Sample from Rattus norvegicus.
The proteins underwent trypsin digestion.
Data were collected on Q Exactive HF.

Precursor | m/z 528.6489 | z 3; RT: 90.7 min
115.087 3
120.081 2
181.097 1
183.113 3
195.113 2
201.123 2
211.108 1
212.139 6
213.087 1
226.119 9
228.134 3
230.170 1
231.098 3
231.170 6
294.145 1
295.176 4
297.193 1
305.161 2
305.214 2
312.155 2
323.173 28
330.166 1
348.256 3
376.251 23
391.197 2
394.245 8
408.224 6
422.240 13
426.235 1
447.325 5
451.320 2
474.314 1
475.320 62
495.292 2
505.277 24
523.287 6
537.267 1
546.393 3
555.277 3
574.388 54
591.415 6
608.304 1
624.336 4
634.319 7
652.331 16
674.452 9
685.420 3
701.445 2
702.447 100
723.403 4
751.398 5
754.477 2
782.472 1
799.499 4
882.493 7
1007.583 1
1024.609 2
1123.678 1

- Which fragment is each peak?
  231.17: y2
882.49: y8
376.25: b1
475.32: b2
574.39: b3
702.45: b4
799.50: b5
1024.61: b7
1123.68: b8
685.42: b4-NH3
782.47: b5-NH3
1007.58: b7-NH3
348.26: a1
447.33: a2
546.39: a3
674.45: a4
183.11: int. VT-H2O
195.11: int. PP
201.12: int. VT
213.09: int. TE-H2O
226.12: int. QP
228.13: int. VQ
231.10: int. TE
312.16: int. VTE-H2O
323.17: int. QPP
330.17: int. VTE
422.24: int. VQPP
426.24: int. PQVT
523.29: int. PPQVT
555.28: int. PQVTE
652.33: int. PPQVTE
305.21: whole tag

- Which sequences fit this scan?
  - (+304.21)-AVVQPPQVTEVL [99%]

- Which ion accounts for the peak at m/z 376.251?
  Peak m/z 376.251 -> b1: the first residue (A), charge 1+.